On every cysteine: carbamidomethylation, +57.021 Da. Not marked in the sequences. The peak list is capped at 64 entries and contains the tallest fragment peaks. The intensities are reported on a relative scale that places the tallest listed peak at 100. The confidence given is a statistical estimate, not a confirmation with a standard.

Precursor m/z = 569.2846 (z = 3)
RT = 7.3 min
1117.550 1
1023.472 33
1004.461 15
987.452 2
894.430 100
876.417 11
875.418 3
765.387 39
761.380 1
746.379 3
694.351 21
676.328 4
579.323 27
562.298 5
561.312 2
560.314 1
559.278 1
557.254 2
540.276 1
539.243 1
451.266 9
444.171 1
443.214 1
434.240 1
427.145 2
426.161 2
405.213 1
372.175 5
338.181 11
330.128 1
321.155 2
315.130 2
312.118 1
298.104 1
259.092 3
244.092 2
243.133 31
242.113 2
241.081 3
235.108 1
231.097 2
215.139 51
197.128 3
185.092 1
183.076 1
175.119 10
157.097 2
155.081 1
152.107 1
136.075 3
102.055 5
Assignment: SPGLYAIEEGEQEKR 90%
Modifications: none; Calculated monoisotopic mass: 1704.8319 Da; Explained intensity: 12%; Bond coverage: 10 of 14; Measured neutral mass: 1704.832 Da; Order not fixed by the main ion series: Y5-A6, G10-E11, Q12-K14
Peak labels: 1004.461 = y8, 175.119 = y1, 102.055 = E immonium, 676.328 = y11++, 746.379 = y6, 136.075 = Y immonium, 875.418 = y7, 242.113 = b3, 157.097 = a2, 1117.550 = y9, 761.380 = y13++, 559.278 = y9++, 560.314 = y4, 540.276 = y14+++, 185.092 = b2

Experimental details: The protein sample was treated with trypsin for digestion. Recorded on Orbitrap Fusion Lumos.